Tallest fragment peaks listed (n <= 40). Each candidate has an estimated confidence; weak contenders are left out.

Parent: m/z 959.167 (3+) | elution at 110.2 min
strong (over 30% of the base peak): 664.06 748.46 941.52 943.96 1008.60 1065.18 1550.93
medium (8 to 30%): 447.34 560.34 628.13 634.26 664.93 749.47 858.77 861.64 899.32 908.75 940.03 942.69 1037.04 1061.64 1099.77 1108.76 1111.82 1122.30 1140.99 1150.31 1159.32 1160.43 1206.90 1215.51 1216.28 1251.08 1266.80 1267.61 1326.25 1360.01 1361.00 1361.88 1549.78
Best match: [+229.1629]-DC[+57.0215]ELGRPGPDSQSSVAEISTIAK[+229.1629] (confidence 99%)
Modified residues: a TMT 6/10/11-plex tag on the N-terminus, carbamidomethylation on C2 and a TMT 6/10/11-plex tag on K23; Formula: C115[13C]8H205N31[15N]2O43S; Matched intensity: 41%; Bond coverage: 11 of 22; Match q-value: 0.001; Source protein: Protein ELFN1 (ELFN1, P0C7U0); Organism: Homo sapiens; Precursor neutral mass: 2874.479 Da
Fragment annotation: 447.34: y2, 560.34: y3, 634.26: b3, 664.06: b10^2+, 748.46: y5, 749.47: y5 13C, 858.77: b14^2+, 861.64: y6, 1037.04: y18^2+, 1061.64: y8, 1065.18: y19^2+, 1215.51: b21^2+, 1251.08: b22^2+, 1549.78: y13

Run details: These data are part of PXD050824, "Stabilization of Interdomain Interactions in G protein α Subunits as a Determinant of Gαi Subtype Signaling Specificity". Source organism: Homo sapiens. Proteolysis was carried out with trypsin. The instrument in this experiment was Orbitrap Fusion; ions were fragmented by CID. The fragment scans are low resolution (about ±0.5 m/z).